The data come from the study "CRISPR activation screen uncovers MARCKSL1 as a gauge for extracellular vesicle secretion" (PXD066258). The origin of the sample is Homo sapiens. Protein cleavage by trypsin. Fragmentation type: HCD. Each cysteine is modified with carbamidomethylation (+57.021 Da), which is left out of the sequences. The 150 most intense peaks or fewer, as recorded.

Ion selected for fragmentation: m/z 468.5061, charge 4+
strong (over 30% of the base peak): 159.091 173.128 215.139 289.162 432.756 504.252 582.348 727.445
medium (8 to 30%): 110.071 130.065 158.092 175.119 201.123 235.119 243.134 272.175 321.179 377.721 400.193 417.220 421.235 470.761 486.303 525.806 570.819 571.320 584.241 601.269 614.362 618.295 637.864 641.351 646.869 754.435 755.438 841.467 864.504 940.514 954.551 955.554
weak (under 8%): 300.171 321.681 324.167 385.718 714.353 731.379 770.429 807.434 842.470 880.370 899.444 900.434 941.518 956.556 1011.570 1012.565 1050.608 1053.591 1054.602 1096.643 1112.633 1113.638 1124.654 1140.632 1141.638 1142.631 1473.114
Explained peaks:
  110.07 imm(H)
  158.09 y1-NH3
  159.09 imm(W)
  173.13 a2
  175.12 y1
  201.12 b2
  235.12 PH internal
  272.18 LW-CO internal
  289.16 y3
  300.17 LW internal
  385.72 b7²⁺
  400.19 y4-NH3
  417.22 y4
  421.24 b8²⁺
  504.25 y5
  570.82 b10²⁺
  571.32 b10²⁺ M+1
  601.27 y6-NH3
  618.30 y6
  641.35 PHVHVA internal
  714.35 y7-NH3
  731.38 y7
  770.43 b7
  841.47 b8
  842.47 b8 M+1
  899.44 y8-H2O
  900.43 y8-NH3
  954.55 b9
  955.55 b9 M+1
  956.56 b9 M+2
  1112.63 a10
  1113.64 a10 M+1
  1140.63 b10
  1141.64 b10 M+1
Proposed peptide: SLPHVHVALWINSQGGR [very strong]
Modified residues: none; Chemical formula: C84H131N27O22; Error: -0.5 ppm; Backbone bonds with an ion: 10 of 16; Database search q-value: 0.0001; Taxon: Homo sapiens; Precursor neutral mass: 1869.995 Da; Order taken from the database: S1-L2, P3-V7